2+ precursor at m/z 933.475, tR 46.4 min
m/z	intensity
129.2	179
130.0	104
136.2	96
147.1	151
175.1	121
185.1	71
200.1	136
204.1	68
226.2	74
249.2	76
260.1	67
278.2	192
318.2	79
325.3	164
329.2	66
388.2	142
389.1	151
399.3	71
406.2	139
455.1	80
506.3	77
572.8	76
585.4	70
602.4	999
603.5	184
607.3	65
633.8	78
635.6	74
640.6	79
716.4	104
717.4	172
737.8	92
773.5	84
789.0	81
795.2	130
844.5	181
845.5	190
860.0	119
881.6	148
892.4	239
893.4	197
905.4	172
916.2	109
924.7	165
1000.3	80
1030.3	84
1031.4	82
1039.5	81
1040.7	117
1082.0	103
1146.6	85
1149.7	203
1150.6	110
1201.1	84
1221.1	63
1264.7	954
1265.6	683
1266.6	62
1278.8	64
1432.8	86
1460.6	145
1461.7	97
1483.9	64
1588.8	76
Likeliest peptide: FRTTTGLDSAVDPVQMK
Probability: 99%
Alternatives: -
Mods: none
Monoisotopic mass: 1864.9353 Da
Intensity explained: 58%
Backbone bonds with an ion: 9 of 16
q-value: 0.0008
Source protein: ATP-dependent zinc metalloprotease YME1L1 (YME1L1, Q96TA2)
Location: 318-334
Protein's organism: Homo sapiens
Measured neutral mass: 1864.935 Da
Labelled peaks: {"602.4": "y5", "1264.7": "b12", "1265.6": "b12 iso1", "892.4": "b8", "1149.7": "b11", "278.2": "y2", "603.5": "y5 iso1", "129.2": "y1-18", "717.4": "y6", "924.7": "precursor-18^2", "389.1": "y3-17", "147.1": "y1", "1460.6": "b14", "388.2": "b3-17 or y3-18", "406.2": "y3", "795.2": "b15^2", "860.0": "y16^2", "1150.6": "b11 iso1", "1432.8": "a14", "506.3": "b4", "1588.8": "b15", "585.4": "y5-17", "260.1": "y2-18", "607.3": "b5"}

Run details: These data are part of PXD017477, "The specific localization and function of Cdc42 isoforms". Organism: Homo sapiens. The sample: strain: HEK; material: cell lysate; extract: GFP-Trap immunoprecipitation, on-bead trypsin/LysC digest; time: 2 days after transfection. Proteolysis: trypsin. Mass spectrometer Orbitrap Fusion, fragmentation HCD. Fragment m/z values are accurate only to about 0.5.